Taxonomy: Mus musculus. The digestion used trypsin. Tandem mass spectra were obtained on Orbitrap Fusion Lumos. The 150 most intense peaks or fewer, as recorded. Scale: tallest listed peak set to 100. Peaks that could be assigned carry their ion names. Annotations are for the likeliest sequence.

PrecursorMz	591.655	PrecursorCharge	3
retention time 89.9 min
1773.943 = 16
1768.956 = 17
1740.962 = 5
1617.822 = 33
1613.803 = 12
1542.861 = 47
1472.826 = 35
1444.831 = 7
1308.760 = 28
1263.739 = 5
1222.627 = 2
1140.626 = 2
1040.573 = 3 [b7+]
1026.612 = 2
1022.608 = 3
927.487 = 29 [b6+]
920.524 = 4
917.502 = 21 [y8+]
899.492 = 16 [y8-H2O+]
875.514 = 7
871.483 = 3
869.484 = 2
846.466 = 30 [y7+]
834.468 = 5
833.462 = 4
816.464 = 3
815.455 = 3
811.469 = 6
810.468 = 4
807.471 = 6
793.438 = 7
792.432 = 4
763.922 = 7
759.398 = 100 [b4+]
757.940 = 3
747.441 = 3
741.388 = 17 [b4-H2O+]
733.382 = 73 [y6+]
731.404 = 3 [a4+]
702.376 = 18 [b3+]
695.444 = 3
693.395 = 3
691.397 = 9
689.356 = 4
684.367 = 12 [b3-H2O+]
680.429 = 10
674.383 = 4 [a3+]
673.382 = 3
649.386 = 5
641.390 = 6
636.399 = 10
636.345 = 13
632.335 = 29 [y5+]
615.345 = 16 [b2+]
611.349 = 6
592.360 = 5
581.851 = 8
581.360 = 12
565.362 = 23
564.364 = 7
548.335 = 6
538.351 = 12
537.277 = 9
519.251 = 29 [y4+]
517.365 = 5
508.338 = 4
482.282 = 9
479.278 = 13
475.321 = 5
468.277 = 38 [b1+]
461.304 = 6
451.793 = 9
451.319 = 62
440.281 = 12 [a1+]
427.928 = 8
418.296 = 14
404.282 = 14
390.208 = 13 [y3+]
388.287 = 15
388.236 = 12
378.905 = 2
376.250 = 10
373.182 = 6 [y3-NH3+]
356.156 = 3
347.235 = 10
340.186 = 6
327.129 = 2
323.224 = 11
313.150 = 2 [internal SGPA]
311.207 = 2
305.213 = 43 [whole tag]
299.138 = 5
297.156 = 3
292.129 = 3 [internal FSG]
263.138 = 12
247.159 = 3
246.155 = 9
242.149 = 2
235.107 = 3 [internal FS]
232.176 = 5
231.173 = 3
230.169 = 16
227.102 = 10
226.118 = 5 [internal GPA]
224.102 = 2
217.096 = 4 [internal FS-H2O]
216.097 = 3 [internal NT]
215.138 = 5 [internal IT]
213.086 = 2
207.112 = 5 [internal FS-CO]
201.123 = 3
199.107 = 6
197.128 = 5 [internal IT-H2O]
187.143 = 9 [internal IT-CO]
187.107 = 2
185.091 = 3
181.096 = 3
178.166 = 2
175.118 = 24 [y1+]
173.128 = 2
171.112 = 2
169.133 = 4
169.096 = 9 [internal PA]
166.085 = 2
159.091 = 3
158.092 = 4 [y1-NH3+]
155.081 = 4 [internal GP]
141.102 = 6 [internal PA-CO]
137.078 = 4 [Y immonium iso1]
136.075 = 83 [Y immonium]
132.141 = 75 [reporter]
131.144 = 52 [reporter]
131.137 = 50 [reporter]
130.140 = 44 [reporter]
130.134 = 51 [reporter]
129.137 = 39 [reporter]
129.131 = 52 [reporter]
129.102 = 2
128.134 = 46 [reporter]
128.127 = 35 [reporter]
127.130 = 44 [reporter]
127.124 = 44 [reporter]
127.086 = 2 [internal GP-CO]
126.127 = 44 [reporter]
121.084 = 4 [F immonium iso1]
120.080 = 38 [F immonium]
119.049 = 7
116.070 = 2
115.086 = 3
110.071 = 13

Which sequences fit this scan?
(tmtpro)-YFSGPAITLENTR
How sure: very strong, 99%
Runners-up: none

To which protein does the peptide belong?
Ubiquitin conjugation factor E4 B (Ube4b, Q9ES00), residues 482 to 494; number of other genes with the same peptide: 1.